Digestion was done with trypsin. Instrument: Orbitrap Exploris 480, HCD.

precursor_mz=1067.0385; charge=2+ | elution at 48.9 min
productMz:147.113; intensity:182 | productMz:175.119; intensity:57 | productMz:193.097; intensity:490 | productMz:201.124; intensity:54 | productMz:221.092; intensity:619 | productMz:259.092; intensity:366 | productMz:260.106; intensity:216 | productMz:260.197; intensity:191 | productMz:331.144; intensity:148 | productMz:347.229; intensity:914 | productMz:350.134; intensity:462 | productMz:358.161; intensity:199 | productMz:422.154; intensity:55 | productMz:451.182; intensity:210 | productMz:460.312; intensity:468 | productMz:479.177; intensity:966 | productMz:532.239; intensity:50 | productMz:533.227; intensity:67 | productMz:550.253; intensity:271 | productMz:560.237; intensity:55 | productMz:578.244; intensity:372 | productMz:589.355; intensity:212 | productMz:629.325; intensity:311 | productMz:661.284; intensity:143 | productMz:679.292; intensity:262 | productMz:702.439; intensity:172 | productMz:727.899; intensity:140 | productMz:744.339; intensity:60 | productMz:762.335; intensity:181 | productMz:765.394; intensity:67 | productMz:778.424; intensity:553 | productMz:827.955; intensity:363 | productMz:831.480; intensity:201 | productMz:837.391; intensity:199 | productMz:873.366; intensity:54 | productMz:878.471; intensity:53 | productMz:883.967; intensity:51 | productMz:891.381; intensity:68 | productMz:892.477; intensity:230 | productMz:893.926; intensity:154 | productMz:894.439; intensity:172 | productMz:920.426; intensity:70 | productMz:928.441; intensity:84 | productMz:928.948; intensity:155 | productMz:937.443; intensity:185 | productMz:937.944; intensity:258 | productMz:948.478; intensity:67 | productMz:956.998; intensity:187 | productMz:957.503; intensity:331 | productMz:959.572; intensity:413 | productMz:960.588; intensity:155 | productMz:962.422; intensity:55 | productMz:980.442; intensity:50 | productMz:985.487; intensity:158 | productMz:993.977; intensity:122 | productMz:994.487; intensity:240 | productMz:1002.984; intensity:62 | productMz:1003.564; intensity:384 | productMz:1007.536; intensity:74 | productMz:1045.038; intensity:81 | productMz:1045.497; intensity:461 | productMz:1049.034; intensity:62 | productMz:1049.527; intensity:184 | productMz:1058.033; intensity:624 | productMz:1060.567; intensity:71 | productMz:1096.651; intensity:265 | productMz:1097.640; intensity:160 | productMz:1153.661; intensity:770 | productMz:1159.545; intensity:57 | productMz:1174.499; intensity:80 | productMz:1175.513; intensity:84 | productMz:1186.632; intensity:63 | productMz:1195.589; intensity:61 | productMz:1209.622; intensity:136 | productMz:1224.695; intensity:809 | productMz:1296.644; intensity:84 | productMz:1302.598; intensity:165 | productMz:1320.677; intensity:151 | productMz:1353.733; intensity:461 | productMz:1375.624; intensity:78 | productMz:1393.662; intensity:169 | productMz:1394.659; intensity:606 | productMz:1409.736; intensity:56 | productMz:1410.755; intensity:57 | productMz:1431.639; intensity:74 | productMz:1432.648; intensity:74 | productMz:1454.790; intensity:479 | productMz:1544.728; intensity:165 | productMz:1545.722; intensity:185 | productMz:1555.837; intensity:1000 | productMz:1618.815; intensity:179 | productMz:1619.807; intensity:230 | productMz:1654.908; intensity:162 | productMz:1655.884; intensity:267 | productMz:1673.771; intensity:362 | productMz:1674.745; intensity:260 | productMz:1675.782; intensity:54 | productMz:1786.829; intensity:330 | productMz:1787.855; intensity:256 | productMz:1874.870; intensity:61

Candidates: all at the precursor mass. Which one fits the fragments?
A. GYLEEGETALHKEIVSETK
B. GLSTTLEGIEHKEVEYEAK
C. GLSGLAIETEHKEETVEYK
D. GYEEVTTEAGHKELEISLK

Answer: D

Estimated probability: 0.99
Annotation: 147.113 (y(1)) | 260.197 (y(2)) | 347.229 (y(3)) | 460.312 (y(4)) | 589.355 (y(5)) | 702.439 (y(6)) | 831.480 (y(7)) | 959.572 (y(8)) | 1153.661 (y(10)) | 1224.695 (y(11)) | 1353.733 (y(12)) | 1454.790 (y(13)) | 727.899 (y(13) 2+) | 1555.837 (y(14)) | 778.424 (y(14) 2+) | 1654.908 (y(15)) | 827.955 (y(15) 2+) | 892.477 (y(16) 2+) | 956.998 (y(17) 2+) | 221.092 (b(2)) | 350.134 (b(3)) | 479.177 (b(4)) | 578.244 (b(5)) | 679.292 (b(6)) | 1174.499 (b(11)) | 1302.598 (b(12)) | 1431.639 (b(13)) | 1544.728 (b(14)) | 1673.771 (b(15)) | 837.391 (b(15) 2+) | 1786.829 (b(16)) | 893.926 (b(16) 2+) | 937.443 (b(17) 2+) | 993.977 (b(18) 2+) | 883.967 (y(16)-NH3 2+) | 948.478 (y(17)-NH3 2+) | 560.237 (b(5)-H2O) | 661.284 (b(6)-H2O) | 762.335 (b(7)-H2O) | 891.381 (b(8)-H2O) | 962.422 (b(9)-H2O) | 928.441 (b(17)-H2O 2+) | 193.097 (a(2)) | 451.182 (a(4)) | 550.253 (a(5)) | 1058.033 (prec-H2O 2+) | 201.124 (int VT) | 259.092 (int EE) | 358.161 (int EEV) | 422.154 (int YEE) | 928.948 (b(17)-H2O 2+ isotope) | 937.944 (b(17) 2+ isotope) | 957.503 (y(17) 2+ isotope) | 994.487 (b(18) 2+ isotope) | 1432.648 (b(13) isotope) | 1545.722 (b(14) isotope)